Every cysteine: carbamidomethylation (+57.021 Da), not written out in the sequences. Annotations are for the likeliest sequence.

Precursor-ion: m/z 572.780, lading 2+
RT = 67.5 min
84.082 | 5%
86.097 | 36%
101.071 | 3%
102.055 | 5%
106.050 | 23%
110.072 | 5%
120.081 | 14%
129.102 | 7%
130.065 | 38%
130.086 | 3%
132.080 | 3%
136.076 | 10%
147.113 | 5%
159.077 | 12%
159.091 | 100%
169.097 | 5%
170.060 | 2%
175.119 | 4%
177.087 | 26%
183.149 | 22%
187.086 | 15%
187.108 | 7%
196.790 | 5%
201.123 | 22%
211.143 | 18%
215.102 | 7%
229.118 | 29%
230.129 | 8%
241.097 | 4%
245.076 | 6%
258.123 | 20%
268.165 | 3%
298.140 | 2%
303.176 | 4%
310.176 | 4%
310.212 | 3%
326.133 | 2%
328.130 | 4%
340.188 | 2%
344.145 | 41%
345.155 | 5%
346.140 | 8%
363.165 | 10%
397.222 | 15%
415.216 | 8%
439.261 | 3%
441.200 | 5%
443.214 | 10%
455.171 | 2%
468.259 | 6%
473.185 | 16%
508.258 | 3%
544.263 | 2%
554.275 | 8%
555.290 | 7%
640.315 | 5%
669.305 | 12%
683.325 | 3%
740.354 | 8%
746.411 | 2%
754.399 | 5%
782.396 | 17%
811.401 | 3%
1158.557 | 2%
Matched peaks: 106.050 is y1+ | 177.087 is y2+ | 363.165 is y3+ | 229.118 is b2+ | 344.145 is b3+ | 443.214 is b4+ | 669.305 is b6+ | 782.396 is b7+ | 159.077 is y2-H2O+ | 345.155 is y3-H2O+ | 555.290 is y5-H2O+ | 326.133 is b3-H2O+ | 201.123 is a2+ | 415.216 is a4+ | 754.399 is a7+ | 183.149 is PI-CO internal | 187.108 is DV-CO internal | 211.143 is PI internal | 215.102 is DV internal | 230.129 is WA-CO internal | 245.076 is ED internal | 258.123 is WA internal | 340.188 is EPI internal | 397.222 is PIW internal | 441.200 is DVEP internal | 468.259 is PIWA internal | 473.185 is EDVE internal | 86.097 is imm(L/I) | 102.055 is imm(E) | 159.091 is imm(W)
Interpretation: VEDVEPIWAS, probability 99%
PTMs: none | Explained intensity: 72% | Bond coverage: 7 of 9 | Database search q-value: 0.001 | Protein match: Large ribosomal subunit protein P1 (SMACR_05520, A0A8S8ZTY9) | Position in protein: 36-45 | Organism: Sordaria macrospora | Measured neutral mass: 1143.545 Da | Termini: one end was not made by the enzyme

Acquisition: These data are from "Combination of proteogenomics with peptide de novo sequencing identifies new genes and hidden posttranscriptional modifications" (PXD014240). Species of origin: Sordaria macrospora. Experimental condition: strain: R19027 (wild type); genotype: wild type; genome: PRJNA391581; material: mycelium; time: 7 days; medium: BMM liquid medium; method: trypsin digestion, pH 8. The peptides come from proteins digested with trypsin.